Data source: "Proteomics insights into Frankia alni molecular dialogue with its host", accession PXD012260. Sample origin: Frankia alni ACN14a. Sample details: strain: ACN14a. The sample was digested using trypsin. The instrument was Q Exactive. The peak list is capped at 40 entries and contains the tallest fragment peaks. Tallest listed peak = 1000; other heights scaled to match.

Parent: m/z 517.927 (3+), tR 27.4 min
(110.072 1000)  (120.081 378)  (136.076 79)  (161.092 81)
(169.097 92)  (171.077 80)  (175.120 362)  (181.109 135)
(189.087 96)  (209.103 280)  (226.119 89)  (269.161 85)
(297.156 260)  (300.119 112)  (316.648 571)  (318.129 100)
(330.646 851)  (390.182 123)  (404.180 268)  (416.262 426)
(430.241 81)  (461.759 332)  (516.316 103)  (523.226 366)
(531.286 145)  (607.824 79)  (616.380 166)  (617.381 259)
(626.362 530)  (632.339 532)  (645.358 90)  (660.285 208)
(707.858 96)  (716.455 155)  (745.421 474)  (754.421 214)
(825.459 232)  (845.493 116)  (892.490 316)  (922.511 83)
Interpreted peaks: 175.12 [y1], 416.26 [y4], 531.29 [y5], 632.34 [y6], 745.42 [y7], 892.49 [y8], 707.86 [y14 2+], 209.10 [b2], 523.23 [b6], 660.29 [b7], 330.65 [b7 2+], 404.18 [b8 2+], 181.11 [a2], 110.07 [Imm-H], 120.08 [Imm-F]
First choice: HAEAGGHFLTDGALR (99%)
Calculated monoisotopic mass: 1550.7590 Da; Bond coverage: 9 of 14; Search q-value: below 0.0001; Organism: Frankia alni; Precursor neutral mass: 1550.759 Da; Stretches of unproven order: E3-G6, G12-L14